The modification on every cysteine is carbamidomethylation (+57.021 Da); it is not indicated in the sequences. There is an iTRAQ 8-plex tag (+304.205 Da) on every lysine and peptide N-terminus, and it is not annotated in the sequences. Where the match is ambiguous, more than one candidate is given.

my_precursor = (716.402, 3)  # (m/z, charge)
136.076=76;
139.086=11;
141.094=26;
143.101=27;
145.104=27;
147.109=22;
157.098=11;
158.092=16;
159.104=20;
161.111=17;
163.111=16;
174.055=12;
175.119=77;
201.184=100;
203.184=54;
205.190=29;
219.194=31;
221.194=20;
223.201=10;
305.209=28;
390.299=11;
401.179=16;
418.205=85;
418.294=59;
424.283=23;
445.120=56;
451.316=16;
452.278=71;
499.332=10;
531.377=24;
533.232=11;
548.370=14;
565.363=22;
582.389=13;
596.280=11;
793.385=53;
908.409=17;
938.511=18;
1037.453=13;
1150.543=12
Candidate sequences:
1) FLKLEDFLDNER	0.99
Calculated mass: 2146.1884 Da | Bond coverage: 9 of 11 | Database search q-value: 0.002 | Precursor neutral mass: 2146.184 Da | Order not fixed by the main ion series: F7-L8, N10-E11
Peak identities: {"175.119": "y1+", "418.205": "y3+", "533.232": "y4+", "793.385": "y6+", "908.409": "y7+", "1037.453": "y8+", "1150.543": "y9+", "452.278": "b1+", "565.363": "b2+", "499.332": "b3++", "158.092": "y1-NH3+", "401.179": "y3-NH3+", "424.283": "a1+", "305.209": "whole tag"}

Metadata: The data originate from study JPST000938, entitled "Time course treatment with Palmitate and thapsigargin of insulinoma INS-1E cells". Organism of origin: Rattus rattus. Experimental condition: material: INS-1E insulinoma cells; strain: INS-1E. Protein digestion was performed with trypsin. Note that the data were acquired on LTQ Orbitrap Velos with HCD fragmentation.